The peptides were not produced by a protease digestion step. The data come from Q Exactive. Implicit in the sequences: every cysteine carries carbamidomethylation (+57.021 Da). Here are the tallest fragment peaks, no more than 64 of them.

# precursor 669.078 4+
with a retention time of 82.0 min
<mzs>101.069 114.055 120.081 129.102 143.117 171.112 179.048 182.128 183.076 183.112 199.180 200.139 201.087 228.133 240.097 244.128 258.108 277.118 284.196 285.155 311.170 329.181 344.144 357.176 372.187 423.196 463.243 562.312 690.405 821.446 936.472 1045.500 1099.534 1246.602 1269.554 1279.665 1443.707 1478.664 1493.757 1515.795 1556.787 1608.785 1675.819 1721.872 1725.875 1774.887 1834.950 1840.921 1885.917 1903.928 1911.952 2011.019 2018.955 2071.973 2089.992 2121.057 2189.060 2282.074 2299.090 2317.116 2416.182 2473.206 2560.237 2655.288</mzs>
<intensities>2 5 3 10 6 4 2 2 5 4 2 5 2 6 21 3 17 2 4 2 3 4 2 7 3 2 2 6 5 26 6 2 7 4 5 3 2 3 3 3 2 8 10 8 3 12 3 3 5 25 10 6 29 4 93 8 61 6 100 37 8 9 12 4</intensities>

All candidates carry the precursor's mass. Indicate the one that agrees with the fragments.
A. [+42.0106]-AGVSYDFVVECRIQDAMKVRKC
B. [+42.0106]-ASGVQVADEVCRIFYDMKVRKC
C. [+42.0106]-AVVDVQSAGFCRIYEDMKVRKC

Choice B, [+42.0106]-ASGVQVADEVCRIFYDMKVRKC.

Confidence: 99%
Peak identities:
101.069 immonium Q
114.055 b1+
120.081 immonium F
143.117 internal VA-CO
171.112 internal VA
179.048 y1+
183.076 b2-H2O+
200.139 internal VQ-CO
201.087 b2+
228.133 internal VQ
240.097 b3-H2O+
244.128 internal SGV
258.108 b3+
285.155 internal GVQ
329.181 a4+
344.144 internal DEV
357.176 b4+
372.187 internal SGVQ
463.243 y3+
562.312 y4+
690.405 y5+
821.446 y6+
936.472 y7+
1045.500 y16++
1099.534 y8+
1246.602 y9+
1515.795 y11+
1675.819 y12+
1774.887 y13+
1885.917 y14-H2O+
1903.928 y14+
2018.955 y15+
2071.973 y16-H2O+
2089.992 y16+
2189.060 y17+
2299.090 y18-H2O+
2317.116 y18+
2416.182 y19+
2473.206 y20+
2560.237 y21+